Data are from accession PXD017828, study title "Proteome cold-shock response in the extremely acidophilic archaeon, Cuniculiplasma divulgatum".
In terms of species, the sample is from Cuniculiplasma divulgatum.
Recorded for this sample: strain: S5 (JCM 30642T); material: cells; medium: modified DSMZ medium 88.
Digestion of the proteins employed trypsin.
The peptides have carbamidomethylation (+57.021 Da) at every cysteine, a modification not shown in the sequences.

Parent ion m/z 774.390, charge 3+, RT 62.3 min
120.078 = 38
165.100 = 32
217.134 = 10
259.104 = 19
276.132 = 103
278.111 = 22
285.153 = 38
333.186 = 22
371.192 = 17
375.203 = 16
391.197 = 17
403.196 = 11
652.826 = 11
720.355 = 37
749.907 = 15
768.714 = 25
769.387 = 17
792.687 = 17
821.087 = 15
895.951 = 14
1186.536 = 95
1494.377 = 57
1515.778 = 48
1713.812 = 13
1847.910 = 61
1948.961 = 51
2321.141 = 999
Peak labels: y3 (333.186) | y12²⁺ (652.826) | y16²⁺ (895.951) | y17 (1847.910) | y18 (1948.961) | b2 (276.132) | b2-NH3 (259.104) | prec-NH3³⁺ (768.714) | prec (2321.141)
Peptide matches: {"FQPTGFPEIGAAEFQRPDGTR": 0.90}
Mods: none | Elemental formula: C104H153N29O32 | Explained intensity: 72% | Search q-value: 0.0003 | Protein: CRISPR-associated protein Csb1 (CSP5_1640, A0A1N5W358) | Residues: 31-51 | Organism: Cuniculiplasma divulgatum